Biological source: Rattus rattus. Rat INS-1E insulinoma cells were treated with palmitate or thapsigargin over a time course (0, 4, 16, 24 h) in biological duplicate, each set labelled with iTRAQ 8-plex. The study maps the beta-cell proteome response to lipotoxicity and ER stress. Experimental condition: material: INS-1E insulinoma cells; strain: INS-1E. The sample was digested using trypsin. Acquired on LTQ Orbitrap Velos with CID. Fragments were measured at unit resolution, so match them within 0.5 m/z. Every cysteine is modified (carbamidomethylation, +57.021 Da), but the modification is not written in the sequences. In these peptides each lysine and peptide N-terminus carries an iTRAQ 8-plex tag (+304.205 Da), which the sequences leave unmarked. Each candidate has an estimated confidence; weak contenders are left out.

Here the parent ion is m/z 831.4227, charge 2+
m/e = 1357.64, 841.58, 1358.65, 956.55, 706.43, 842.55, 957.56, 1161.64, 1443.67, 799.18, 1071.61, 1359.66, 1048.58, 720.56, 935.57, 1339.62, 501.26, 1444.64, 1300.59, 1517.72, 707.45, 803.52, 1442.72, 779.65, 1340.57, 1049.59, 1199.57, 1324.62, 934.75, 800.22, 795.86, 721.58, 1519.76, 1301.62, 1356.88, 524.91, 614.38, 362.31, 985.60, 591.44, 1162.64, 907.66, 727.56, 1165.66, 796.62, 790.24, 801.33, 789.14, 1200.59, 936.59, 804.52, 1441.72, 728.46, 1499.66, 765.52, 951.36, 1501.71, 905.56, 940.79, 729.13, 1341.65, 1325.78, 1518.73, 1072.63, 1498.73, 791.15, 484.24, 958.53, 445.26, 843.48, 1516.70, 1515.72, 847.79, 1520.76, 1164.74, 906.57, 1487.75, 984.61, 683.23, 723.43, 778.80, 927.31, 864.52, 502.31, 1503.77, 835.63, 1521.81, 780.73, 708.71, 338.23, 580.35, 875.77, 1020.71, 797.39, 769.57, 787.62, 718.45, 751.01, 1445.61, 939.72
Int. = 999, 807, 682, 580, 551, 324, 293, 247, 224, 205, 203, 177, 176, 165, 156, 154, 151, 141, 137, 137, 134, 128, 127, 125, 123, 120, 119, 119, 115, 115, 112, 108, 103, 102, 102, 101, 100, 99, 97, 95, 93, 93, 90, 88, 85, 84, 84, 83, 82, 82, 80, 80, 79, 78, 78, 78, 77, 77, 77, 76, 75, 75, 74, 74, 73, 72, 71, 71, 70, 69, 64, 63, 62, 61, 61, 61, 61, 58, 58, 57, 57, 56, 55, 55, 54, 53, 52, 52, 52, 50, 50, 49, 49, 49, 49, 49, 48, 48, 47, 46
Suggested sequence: GTQDDNLLYYR
Reliability: 0.99
Mods: only the fixed ones | Elemental formula: C66[13C]7H112N19[15N]O24 | Calculated mass: 1660.8364 Da | Mass error: -3.3 ppm | Bonds covered: 10 of 10 | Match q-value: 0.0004 | Protein: Laminin subunit alpha-5 (Lama5, F1MAN8) | Protein positions: 3155-3165
Ions assigned:
- y(2)+, 338.23
- b(1)+, 362.31
- b(2)-H2O+, 445.26
- y(3)-NH3+, 484.24
- y(3)+, 501.26
- y(3)+ iso1, 502.31
- b(3)+, 591.44
- y(4)+, 614.38
- b(4)+, 706.43
- b(4)+ iso1, 707.45
- y(5)+, 727.56
- b(5)-H2O+, 803.52
- b(5)-H2O+ iso1, 804.52
- y(6)+, 841.58
- y(6)+ iso1, 842.55
- b(6)+, 935.57
- b(6)+ iso1, 936.59
- y(7)+, 956.55
- y(7)+ iso1, 957.56
- b(7)+, 1048.58
- b(7)+ iso1, 1049.59
- y(8)+, 1071.61
- y(8)+ iso1, 1072.63
- b(8)+, 1161.64
- b(8)+ iso1, 1162.64
- y(9)+, 1199.57
- y(9)+ iso1, 1200.59
- y(10)+, 1300.59
- y(10)+ iso1, 1301.62
- b(9)+, 1324.62
- b(9)+ iso1, 1325.78
- b(10)+, 1487.75